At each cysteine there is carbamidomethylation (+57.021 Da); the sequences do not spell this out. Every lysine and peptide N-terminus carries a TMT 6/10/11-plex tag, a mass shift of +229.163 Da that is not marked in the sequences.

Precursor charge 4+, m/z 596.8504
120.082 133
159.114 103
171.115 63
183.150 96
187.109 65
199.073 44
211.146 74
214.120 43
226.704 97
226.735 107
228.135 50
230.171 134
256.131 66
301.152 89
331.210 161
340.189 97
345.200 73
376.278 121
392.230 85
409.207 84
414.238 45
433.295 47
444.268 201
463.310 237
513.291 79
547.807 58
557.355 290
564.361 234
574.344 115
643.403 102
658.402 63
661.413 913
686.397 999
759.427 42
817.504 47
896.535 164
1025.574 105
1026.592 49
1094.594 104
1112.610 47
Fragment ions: 686.40: b4, 661.41: y4, 557.36: b3, 463.31: y2, 564.36: y3, 444.27: b2, 896.54: b6, 331.21: y4 2+, 230.17: cleaved tag, 376.28: y1, 1025.57: b7, 1094.59: b8-H2O, 159.11: int. SV-CO, 643.40: y4-H2O, 340.19: int. IEP, 183.15: int. PL-CO, 301.15: int. SVN, 211.15: int. PL, 345.20: b1, 187.11: int. SV, 658.40: a4, 228.14: int. NL, 1026.59: b7 isotope, 1112.61: b8, 414.24: int. SVNL, 214.12: int. VN
Proposed peptide: DVIEPLESVSVNLVPTSK [near certain, 99%]
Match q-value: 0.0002

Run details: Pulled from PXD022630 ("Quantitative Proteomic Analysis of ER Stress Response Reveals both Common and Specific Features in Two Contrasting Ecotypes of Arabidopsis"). Source species: Arabidopsis thaliana. Recorded for this sample: material: whole seedlings. Peptides were produced with trypsin as the protease. The mass spectrometer used was Q Exactive, with HCD as the fragmentation method.